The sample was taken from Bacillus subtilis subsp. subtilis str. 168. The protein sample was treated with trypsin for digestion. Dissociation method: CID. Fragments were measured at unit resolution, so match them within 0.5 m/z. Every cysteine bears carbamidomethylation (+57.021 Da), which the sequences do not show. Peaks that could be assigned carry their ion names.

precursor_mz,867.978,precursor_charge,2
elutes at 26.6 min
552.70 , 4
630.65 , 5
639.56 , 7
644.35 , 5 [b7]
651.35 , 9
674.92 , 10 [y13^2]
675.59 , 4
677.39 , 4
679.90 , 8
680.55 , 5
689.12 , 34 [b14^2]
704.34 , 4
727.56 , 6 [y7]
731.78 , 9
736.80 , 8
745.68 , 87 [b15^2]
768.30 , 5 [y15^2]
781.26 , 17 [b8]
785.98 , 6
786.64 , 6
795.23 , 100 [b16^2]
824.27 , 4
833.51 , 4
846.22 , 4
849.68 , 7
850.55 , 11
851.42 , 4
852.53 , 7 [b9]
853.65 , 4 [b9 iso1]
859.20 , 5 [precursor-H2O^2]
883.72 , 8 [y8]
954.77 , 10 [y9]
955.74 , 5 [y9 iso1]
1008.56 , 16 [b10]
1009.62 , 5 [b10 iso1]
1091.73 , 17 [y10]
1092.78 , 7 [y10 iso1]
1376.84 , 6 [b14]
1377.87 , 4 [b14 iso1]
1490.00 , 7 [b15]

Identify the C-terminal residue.
Glutamine, Q.

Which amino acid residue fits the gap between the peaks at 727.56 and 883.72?
Spacing 156.16 -> arginine (R), residue mass 156.10.

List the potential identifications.
1. VTADSGIHARPATVLVQ, 0.99

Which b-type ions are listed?
b7, b8, b9, b10, b14, b15 and b16.

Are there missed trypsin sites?
No missed cleavages.

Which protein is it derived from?
Phosphocarrier protein HPr (ptsH, P08877), residues 8 to 24.

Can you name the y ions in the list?
y7, y8, y9, y10, y13 and y15.